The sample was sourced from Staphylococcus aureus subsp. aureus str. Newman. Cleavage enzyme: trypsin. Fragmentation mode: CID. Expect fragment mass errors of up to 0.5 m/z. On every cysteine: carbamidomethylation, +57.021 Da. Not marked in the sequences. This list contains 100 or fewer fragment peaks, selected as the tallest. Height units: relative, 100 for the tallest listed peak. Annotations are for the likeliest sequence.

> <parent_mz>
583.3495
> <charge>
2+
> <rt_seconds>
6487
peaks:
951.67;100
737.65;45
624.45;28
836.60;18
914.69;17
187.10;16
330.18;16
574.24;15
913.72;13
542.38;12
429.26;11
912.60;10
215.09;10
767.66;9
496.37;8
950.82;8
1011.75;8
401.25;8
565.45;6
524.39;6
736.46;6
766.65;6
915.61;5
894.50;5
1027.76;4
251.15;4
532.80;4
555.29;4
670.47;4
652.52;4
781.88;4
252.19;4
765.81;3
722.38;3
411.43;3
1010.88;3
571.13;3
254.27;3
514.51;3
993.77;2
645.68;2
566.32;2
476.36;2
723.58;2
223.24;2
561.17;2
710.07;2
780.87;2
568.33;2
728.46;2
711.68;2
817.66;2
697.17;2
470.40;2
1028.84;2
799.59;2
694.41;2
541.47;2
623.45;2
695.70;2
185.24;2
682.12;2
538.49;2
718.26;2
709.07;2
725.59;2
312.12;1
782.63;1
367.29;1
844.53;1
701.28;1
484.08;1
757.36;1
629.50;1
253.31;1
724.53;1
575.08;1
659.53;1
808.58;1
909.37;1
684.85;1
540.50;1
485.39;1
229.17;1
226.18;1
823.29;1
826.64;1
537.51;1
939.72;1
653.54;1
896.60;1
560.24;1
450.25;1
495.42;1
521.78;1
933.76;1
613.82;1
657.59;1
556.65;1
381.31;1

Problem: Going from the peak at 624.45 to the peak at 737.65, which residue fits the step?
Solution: The residue matching the gap of 113.20 is leucine or isoleucine (L/I), residue mass 113.08.

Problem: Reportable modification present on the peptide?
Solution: Yes. Modification entry: a heavy SILAC label on K10.

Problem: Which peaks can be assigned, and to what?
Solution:
y_2	254.27
y_4	496.37
y_5	624.45
y_6	737.65
y_7	836.60
y_8	951.67
y_8(2+)	476.36
b_2	215.09
b_3	330.18
b_4	429.26
b_5	542.38
b_6	670.47
b_8	912.60
b_9	1011.75
b_4-H2O	411.43
b_5-H2O	524.39
b_6-H2O	652.52
b_8-H2O	894.50
a_2	187.10
a_4	401.25
prec-H2O(2+)	574.24
b_6-H2O M+1	653.54

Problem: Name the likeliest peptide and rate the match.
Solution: TLDVLQEIVK[Label:13C(6)15N(2)]
Confidence: high